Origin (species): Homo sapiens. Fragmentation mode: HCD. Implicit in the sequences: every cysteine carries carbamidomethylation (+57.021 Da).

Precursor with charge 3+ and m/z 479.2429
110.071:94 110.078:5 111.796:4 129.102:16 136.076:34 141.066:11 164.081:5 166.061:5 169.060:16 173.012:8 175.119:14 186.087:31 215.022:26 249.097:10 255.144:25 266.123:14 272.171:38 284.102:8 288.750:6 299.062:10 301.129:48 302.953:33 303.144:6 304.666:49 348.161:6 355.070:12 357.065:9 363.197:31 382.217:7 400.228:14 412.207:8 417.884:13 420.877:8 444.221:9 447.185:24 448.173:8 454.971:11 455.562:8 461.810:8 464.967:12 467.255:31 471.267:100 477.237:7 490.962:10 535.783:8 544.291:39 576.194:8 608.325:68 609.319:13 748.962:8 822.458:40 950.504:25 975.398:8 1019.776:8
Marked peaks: 175.12 y1 +R; 272.17 y2 +P; 400.23 y3 +Q; 471.27 y4 +A; 608.33 y5 +H; 304.67 y5^2; 822.46 y7 +TL; 544.29 y9^2 +HQ; 363.20 y9^3; 455.56 y11^3 +NY; 186.09 b2 +AN; 255.14 y2-NH3; 382.22 y3-H2O; 535.78 y9-NH3^2; 169.06 b2-NH3; 266.12 internal HQ; 301.13 internal YH; 110.07 imm. H; 136.08 imm. Y
Proposed peptide: ANYHQTLHAQPR, probability 99%
Monoisotopic mass: 1434.7116 Da
Protein: Mitogen-activated protein kinase kinase kinase 14 (MAP3K14, Q99558)
Residues: 680-691
Species: Homo sapiens
Order not shown by the fragments: H4-Q5, T6-L7